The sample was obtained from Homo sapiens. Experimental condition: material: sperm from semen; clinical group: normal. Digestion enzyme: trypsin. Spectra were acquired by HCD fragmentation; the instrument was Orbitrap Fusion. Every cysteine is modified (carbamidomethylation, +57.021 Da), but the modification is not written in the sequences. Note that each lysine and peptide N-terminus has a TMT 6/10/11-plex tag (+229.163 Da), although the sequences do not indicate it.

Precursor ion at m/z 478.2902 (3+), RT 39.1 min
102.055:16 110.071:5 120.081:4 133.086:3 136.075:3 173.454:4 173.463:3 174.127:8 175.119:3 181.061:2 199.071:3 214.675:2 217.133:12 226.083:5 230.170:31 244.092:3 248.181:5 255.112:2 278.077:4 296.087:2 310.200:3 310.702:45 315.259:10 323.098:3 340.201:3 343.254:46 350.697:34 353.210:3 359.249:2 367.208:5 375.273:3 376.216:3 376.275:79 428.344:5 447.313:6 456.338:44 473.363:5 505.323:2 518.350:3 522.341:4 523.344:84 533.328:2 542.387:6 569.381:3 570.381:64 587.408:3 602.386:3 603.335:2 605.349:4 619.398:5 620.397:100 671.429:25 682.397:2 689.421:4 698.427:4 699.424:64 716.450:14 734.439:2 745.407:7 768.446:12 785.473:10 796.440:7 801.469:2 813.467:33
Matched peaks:
| m/z | ion |
|---|---|
| 376.275 | y1+ +K |
| 523.344 | y2+ +F |
| 620.397 | y3+ +P |
| 310.702 | y3++ |
| 734.439 | y4+ +N |
| 343.254 | b1+ +L |
| 456.338 | b2+ +L |
| 570.381 | b3+ +N |
| 699.424 | b4+ +E |
| 813.467 | b5+ +N |
| 359.249 | y1-NH3+ |
| 602.386 | y3-H2O+ |
| 682.397 | b4-NH3+ |
| 796.440 | b5-NH3+ |
| 315.259 | a1+ |
| 428.344 | a2+ |
| 542.387 | a3+ |
| 671.429 | a4+ |
| 785.473 | a5+ |
| 226.083 | internal NE-H2O |
| 244.092 | internal NE |
| 102.055 | imm E |
| 120.081 | imm F |
| 230.170 | intact tag |
Possible sequences:
1. LLNENPFK	confident
Chemical formula: C61[13C]8H111N13[15N]2O17 | Theoretical neutral mass: 1431.8491 Da | Share of listed intensity explained: 78% | Measured neutral mass: 1431.849 Da | Order not fixed by the main ion series: none